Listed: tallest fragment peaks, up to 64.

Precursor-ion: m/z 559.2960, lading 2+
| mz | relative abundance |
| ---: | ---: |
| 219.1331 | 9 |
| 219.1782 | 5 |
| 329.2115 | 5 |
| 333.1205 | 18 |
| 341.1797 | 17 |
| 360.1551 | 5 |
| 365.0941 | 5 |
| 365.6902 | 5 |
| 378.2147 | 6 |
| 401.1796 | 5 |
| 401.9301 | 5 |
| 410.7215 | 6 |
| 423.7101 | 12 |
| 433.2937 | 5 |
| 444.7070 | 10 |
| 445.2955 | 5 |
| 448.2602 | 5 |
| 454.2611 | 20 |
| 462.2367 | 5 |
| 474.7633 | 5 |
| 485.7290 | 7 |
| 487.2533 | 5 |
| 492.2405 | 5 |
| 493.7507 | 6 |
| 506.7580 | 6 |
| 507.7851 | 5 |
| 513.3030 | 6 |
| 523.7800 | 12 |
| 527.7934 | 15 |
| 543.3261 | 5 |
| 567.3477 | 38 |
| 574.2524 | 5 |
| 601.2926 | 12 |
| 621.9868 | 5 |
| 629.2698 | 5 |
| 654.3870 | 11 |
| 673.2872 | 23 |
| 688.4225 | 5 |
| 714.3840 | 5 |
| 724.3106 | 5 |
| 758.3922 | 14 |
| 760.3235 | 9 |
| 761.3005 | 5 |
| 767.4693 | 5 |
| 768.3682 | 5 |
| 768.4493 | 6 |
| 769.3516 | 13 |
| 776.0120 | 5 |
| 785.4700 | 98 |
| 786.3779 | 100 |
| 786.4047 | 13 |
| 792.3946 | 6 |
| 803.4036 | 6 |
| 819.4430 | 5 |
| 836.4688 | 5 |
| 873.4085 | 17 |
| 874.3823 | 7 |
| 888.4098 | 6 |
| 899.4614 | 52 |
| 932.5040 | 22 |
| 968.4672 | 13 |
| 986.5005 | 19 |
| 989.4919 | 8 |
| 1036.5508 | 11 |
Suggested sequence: ANM[+15.9949]PDKIISL
Reliability: firm, 99%
Mods: oxidation on M3 | Error: -6.7 ppm | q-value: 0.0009 | Neutral mass: 1116.577 Da | Peptide ends: one end was not made by the enzyme
Fragment annotation:
219.13  y2
445.30  y4
688.42  y6
785.47  y7
932.50  y8
523.78  y9^2
333.12  b3
673.29  b6
786.38  b7
899.46  b8
986.50  b9
493.75  b9^2
767.47  y7-H2O
768.45  y7-NH3
768.37  b7-H2O
769.35  b7-NH3
341.18  int(PDK)
454.26  int(PDKI)
567.35  int(PDKII)

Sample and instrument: Proteins were digested with trypsin. Spectra from timsTOF Pro, fragmentation method CID.